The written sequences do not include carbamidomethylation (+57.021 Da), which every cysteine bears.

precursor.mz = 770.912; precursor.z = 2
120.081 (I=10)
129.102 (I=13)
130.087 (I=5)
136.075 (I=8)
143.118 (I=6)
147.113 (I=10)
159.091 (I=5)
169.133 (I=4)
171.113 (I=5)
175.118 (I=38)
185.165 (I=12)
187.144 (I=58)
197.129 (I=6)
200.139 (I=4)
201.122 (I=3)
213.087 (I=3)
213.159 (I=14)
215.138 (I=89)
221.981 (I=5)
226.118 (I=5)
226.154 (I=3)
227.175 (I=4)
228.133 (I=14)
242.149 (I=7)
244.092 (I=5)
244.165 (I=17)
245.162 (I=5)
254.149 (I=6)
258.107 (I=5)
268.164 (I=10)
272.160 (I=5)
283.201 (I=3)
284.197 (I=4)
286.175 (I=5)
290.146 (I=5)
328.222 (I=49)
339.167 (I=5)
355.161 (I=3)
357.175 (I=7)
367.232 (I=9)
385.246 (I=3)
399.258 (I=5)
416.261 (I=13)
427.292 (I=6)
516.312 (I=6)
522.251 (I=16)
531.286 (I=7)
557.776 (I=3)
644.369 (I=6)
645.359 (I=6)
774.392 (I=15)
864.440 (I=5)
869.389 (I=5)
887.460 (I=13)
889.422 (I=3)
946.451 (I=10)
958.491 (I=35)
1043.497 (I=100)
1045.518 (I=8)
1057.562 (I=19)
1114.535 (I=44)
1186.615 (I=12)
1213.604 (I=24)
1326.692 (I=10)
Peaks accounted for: 175.118 = y1; 290.146 = y2; 516.312 = y4; 645.359 = y5; 774.392 = y6; 889.422 = y7; 946.451 = y8; 1043.497 = y9; 522.251 = y9 2+; 1114.535 = y10; 557.776 = y10 2+; 1213.604 = y11; 1326.692 = y12; 215.138 = b2; 328.222 = b3; 427.292 = b4; 197.129 = b2-H2O; 187.144 = a2; 143.118 = int VA-CO; 171.113 = int VA; 185.165 = int LV-CO; 213.159 = int LV; 226.118 = int APG; 227.175 = int LL; 268.164 = int VAP; 284.197 = int LVA
Sequences that fit:
- TLLVAPGDEELLDR (0.99)
PTMs: none; Formula: C67H113N17O24; Calculated monoisotopic mass: 1539.8144 Da; Bonds covered: 11 of 13; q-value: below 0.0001; Organism: Mus musculus; Neutral mass: 1539.809 Da
Another precursor seems to contribute: GGLQEVADQLDLQR [z=2] - 228.133 = b3; 416.261 = y3; 531.286 = y4; 644.369 = y5; 887.460 = y7; 958.491 = y8; 1057.562 = y9

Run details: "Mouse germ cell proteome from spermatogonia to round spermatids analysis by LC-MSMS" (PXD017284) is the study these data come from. Taxonomy: Mus musculus. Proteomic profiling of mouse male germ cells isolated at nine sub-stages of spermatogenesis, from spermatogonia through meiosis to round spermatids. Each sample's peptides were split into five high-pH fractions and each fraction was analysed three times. Recorded for this sample: material: male germ cells; fraction: fraction 1. The peptides come from proteins digested with trypsin. MS instrument: Q Exactive HF | fragmentation: HCD.